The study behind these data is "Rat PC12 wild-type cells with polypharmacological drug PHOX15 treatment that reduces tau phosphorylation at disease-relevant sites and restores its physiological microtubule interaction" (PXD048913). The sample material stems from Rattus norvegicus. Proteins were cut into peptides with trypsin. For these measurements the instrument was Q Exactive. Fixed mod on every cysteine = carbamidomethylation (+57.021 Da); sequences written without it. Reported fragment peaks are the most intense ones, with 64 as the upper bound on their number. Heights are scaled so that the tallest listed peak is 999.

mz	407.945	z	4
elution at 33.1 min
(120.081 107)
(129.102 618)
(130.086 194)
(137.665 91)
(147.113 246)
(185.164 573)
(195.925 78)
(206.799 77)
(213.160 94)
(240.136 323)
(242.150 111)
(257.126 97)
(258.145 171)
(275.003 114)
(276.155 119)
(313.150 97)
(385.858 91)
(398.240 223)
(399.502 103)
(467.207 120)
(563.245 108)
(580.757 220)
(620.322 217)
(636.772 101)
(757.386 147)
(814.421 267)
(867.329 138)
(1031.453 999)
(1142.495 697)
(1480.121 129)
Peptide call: LVQGAEGGCHSEKEK
Confidence: high, 90%
Also possible: n/a
Mods: only the fixed ones; Elemental formula: C66H109N21O25S; Intensity explained: 69%; Cleavages seen: 8 of 14; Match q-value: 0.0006; Precursor neutral mass: 1627.751 Da
Explained peaks:
* 129.10 = y1-18
* 130.09 = y1-17
* 147.11 = y1
* 185.16 = a2
* 213.16 = b2
* 257.13 = internal QGA
* 258.15 = y2-18
* 276.16 = y2
* 398.24 = b4
* 580.76 = y10(2+)
* 620.32 = y5
* 757.39 = y6
* 1031.45 = y9
* 1142.50 = y10-18